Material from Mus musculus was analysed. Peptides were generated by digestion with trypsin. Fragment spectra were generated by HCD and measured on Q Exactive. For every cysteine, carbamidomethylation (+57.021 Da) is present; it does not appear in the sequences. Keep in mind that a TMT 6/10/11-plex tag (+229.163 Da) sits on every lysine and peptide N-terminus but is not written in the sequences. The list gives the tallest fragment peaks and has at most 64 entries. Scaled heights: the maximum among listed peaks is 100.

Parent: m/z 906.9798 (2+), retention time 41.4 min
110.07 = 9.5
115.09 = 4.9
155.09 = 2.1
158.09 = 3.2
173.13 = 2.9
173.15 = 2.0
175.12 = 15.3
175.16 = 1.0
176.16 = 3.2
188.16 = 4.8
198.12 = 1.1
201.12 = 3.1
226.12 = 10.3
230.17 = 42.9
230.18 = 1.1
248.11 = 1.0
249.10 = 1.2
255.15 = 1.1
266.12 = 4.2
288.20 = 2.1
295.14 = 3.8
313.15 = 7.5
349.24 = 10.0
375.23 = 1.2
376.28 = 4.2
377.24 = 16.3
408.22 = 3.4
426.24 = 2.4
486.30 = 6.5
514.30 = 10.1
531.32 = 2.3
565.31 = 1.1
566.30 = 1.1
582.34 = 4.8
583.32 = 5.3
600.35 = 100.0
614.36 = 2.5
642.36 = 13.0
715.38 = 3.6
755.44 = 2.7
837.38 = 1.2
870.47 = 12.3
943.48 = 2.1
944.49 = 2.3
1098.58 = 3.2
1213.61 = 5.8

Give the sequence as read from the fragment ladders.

A neutral mass of 1811.945 Da follows from the precursor at m/z 906.9798 with charge 2+.

The y series is read from the C-terminus and starts from water plus a proton (19.018):
y1 175.12: +156.10 = R
y2 288.20: +113.08 = L/I
y3 375.23: +87.03 = S
y5 600.35: +225.12 = a gap that could be P + Q
y6 715.38: +115.03 = D
y8 943.48: +228.10 = a gap that could be D + L/I, or E + V, or M + P, or N + N
From: last y ion; to: whole peptide (MH+); difference: 869.47 = an unread stretch

b ladder (N-terminus first), start = proton (1.007):
b1 377.24: +376.23 = F with the terminal +229.16
b2 514.30: +137.06 = H
b3 642.36: +128.06 = Q
b4 755.44: +113.08 = L/I
b5 870.47: +115.03 = D
b7 1098.58: +228.11 = a gap that could be D + L/I, or E + V, or M + P
b8 1213.61: +115.03 = D

Result: FHQLD<228.11>D<225.12>SLR, incomplete where a mass is shown. Mass does not tell L from I, so L stands for either.

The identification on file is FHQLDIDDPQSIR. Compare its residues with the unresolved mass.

ID accounts for the 228.11 gap (calc. 228.111).
PQ accounts for the 225.12 gap (calc. 225.111).
The peptide's calculated mass is 1811.937 Da.

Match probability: 99%
Identified fragments: 110.07 is immonium H | 158.09 is y1-NH3 | 173.13 is internal SI-CO | 175.12 is y1 | 198.12 is internal PQ-CO | 201.12 is internal SI | 226.12 is internal PQ | 230.17 is tag ion | 266.12 is internal HQ | 288.20 is y2 | 295.14 is internal PQS-H2O | 313.15 is internal PQS | 349.24 is a1 | 375.23 is y3 | 377.24 is b1 | 426.24 is internal PQSI | 486.30 is a2 | 514.30 is b2 | 582.34 is y5-H2O | 583.32 is y5-NH3 | 600.35 is y5 | 614.36 is a3 | 642.36 is b3 | 715.38 is y6 | 755.44 is b4 | 870.47 is b5 | 943.48 is y8 | 944.49 is y8 M+1 | 1098.58 is b7 | 1213.61 is b8